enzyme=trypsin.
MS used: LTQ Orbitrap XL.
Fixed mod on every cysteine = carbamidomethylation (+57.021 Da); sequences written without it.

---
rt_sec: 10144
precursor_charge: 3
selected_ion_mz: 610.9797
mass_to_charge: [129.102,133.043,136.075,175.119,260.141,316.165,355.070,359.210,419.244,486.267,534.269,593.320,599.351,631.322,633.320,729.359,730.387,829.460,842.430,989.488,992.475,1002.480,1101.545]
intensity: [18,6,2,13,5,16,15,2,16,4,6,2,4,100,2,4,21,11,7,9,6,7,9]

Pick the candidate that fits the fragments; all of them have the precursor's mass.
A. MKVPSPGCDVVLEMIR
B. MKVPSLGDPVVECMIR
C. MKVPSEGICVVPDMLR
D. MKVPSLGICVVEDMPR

(C)
Ion types: b and y; matched: 4 for A, 4 for B, 14 for C and 3 for D.

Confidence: high, 95%
Annotated peaks:
| m/z | ion |
|---|---|
| 175.119 | y1 |
| 419.244 | y3 |
| 534.269 | y4 |
| 631.322 | y5 |
| 316.165 | y5++ |
| 730.387 | y6 |
| 829.460 | y7 |
| 989.488 | y8 |
| 260.141 | b2 |
| 359.210 | b3 |
| 729.359 | b7 |
| 842.430 | b8 |
| 1002.480 | b9 |
| 1101.545 | b10 |
| 133.043 | imm C(cam) |